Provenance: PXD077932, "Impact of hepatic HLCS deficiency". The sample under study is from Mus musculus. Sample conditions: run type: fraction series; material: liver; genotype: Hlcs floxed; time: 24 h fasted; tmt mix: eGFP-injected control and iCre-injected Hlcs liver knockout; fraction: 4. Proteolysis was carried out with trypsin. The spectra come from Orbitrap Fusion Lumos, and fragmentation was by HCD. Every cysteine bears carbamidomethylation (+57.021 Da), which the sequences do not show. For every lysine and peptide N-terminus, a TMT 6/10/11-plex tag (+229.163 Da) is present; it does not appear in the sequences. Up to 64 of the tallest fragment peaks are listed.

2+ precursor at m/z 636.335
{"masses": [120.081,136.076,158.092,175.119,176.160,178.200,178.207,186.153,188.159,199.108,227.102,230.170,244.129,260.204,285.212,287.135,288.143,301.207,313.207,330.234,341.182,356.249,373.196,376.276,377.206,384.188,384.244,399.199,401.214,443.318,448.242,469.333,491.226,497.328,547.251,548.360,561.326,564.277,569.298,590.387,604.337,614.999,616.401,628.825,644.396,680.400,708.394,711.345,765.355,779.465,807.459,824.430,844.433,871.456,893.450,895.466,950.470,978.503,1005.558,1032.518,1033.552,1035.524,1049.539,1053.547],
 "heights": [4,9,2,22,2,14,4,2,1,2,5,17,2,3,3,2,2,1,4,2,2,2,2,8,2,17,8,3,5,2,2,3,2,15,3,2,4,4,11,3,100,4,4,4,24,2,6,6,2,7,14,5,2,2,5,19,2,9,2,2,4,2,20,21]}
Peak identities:
175.119,y1+ +R
401.214,y3+ +PE
564.277,y4+ +Y
711.345,y5+ +F
824.430,y6+ +L
895.466,y7+ +A
377.206,b1+ +M[+15.9949]
448.242,b2+ +A
561.326,b3+ +L
708.394,b4+ +F
871.456,b5+ +Y
158.092,y1-NH3+
287.135,y2-NH3+
384.188,y3-NH3+
547.251,y4-NH3+
384.244,b2-CH4SO+
497.328,b3-CH4SO+
644.396,b4-CH4SO+
807.459,b5-CH4SO+
1033.552,b7-CH4SO+
680.400,a4+
604.337,p-CH4SO++
120.081,Imm-F
136.076,Imm-Y
230.170,intact tag
Best match: M[+15.9949]ALFYPER
Assignment confidence: 0.99
Modifications: oxidation on M1 | Chemical formula: C56[13C]4H91N12[15N]O15S | Calculated mass: 1270.6583 Da | Bond coverage: 6 of 7 | From protein: Bifunctional epoxide hydrolase 2 (Ephx2, P34914) | Measured neutral mass: 1270.655 Da | Order taken from the database: P6-E7